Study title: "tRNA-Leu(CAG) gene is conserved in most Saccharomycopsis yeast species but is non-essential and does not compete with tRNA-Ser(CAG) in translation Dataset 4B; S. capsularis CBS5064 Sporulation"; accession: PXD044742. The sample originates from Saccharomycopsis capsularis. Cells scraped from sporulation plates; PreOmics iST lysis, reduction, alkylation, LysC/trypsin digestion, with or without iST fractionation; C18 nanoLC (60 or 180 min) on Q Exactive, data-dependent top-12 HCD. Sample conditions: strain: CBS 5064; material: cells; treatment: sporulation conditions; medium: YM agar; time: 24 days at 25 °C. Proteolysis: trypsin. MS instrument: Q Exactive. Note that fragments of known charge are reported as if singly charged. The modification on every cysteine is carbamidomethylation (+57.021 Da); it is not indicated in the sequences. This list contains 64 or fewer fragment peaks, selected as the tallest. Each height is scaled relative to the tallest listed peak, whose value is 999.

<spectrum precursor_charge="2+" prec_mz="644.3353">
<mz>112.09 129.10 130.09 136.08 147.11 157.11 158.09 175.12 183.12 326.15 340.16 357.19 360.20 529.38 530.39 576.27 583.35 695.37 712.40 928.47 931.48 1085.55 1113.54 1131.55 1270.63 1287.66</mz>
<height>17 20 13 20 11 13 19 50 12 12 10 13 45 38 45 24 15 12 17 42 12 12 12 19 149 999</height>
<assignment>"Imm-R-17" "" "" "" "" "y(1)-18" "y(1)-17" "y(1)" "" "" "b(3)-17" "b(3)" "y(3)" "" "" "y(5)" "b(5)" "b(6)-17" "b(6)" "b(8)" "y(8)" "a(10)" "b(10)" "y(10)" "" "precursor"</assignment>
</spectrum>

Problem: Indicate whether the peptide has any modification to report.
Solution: No, none to report.

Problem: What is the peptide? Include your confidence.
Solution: RAEILESEGQR [99%]

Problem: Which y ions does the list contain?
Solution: y1, y3, y5, y8 and y10.

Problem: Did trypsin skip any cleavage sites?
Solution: Uncut after R1; total 1.

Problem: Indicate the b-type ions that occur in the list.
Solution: b3, b5, b6, b8 and b10.

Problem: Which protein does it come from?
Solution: Band 7 domain-containing protein (DASC09_049140, A0AAV5QSW7, Saccharomycopsis crataegensis), residues 232 to 242.